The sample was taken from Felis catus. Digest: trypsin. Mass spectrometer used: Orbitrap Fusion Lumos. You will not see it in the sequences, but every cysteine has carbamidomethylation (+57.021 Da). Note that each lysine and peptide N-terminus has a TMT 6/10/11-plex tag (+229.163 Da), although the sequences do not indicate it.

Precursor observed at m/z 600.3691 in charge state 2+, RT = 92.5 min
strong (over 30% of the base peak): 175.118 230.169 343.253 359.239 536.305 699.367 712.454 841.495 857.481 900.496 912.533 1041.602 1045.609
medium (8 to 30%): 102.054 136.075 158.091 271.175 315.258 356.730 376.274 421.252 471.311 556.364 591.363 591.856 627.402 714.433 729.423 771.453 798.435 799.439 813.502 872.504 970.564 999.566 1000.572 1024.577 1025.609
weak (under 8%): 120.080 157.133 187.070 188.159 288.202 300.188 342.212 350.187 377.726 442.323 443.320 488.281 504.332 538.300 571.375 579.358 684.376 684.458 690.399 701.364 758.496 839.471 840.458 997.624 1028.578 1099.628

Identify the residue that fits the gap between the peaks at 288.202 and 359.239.
Between the peaks lies a gap of 71.037, matching alanine (A), for which the residue mass is 71.037.

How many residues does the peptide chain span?
8 residues long.

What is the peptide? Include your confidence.
LQQLEALR
Probability: 0.95
Competing matches: IQQLEALR (confidence 0.05)
The I/L forms fit the peaks equally well.

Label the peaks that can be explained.
b5	841.495
b6	912.533
y1	175.118
intact tag	230.169
y7	857.481
b1	343.253
y3	359.239
b4	712.454
b2	471.311
b7	1025.609
a1	315.258
y2-NH3	271.175
y6	729.423
y1-NH3	158.091
p-NH3^2+	591.856
a5	813.502
imm. E	102.054
p-H2O^2+	591.363
y7-NH3	840.458
y3-NH3	342.212
y7-H2O	839.471
y4	488.281
a4	684.458
a3	571.375
a7	997.624
y2	288.202
a2	443.320